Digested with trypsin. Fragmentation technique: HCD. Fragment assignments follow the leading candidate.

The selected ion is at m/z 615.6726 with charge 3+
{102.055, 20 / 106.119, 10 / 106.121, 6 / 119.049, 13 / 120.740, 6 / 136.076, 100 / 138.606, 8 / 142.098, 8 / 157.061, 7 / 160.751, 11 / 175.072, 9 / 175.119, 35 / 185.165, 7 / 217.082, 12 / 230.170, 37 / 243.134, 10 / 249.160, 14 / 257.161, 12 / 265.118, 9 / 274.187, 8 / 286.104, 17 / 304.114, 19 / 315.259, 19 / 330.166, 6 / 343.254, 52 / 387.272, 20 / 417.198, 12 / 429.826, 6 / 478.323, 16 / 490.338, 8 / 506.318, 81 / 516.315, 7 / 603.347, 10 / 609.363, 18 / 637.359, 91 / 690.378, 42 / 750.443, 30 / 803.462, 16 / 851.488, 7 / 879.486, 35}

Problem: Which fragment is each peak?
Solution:
175.119 y1 +R
274.187 y2 +V
387.272 y3 +L
516.315 y4 +E
603.347 y5 +S
690.378 y6 +S
803.462 y7 +L
343.254 b1 +[TMT6plex]-L
506.318 b2 +Y
637.359 b3 +M
750.443 b4 +I
879.486 b5 +E
257.161 y2-NH3
315.259 a1
478.323 a2
609.363 a3
851.488 a5
157.061 internal-SS-H2O
175.072 internal-SS
217.082 internal-SE
243.134 internal-IE
286.104 internal-SSE-H2O
304.114 internal-SSE
330.166 internal-SEL
417.198 internal-LSSE
102.055 E immonium
136.076 Y immonium
230.170 intact tag

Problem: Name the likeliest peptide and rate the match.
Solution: [TMT6plex]-LYMIEYLSSELVR - 0.99

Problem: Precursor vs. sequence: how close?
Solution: Theoretical m/z = 615.6725, thus error = +0.2 ppm.

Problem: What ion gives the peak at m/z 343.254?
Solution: mz=343.254; ion=b1; description=the first residue (L), charge 1+

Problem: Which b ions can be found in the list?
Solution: b1, b2, b3, b4 and b5.

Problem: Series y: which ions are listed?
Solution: y1, y2, y3, y4, y5, y6 and y7.